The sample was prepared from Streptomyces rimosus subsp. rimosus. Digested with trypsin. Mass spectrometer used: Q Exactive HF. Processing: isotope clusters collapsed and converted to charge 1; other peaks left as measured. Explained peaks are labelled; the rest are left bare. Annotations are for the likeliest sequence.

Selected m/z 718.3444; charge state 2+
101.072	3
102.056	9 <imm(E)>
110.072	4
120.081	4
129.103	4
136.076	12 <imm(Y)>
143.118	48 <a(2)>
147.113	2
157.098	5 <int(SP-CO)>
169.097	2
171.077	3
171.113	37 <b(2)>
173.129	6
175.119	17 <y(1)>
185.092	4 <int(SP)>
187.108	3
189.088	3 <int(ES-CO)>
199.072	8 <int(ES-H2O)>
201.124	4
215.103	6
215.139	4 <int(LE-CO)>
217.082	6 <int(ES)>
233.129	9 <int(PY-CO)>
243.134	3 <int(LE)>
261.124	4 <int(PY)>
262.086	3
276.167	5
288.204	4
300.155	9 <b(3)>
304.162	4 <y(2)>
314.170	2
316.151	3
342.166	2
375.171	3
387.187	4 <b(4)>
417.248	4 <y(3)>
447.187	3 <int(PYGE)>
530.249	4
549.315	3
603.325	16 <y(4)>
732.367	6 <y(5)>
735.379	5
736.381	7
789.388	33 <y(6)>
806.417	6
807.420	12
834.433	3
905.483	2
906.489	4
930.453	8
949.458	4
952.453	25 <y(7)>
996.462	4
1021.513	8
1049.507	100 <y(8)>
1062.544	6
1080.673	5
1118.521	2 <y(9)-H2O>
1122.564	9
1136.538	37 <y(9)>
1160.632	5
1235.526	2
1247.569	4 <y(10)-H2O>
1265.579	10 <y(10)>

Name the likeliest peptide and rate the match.
GLESPYGEWLER
Chance of being right: 99%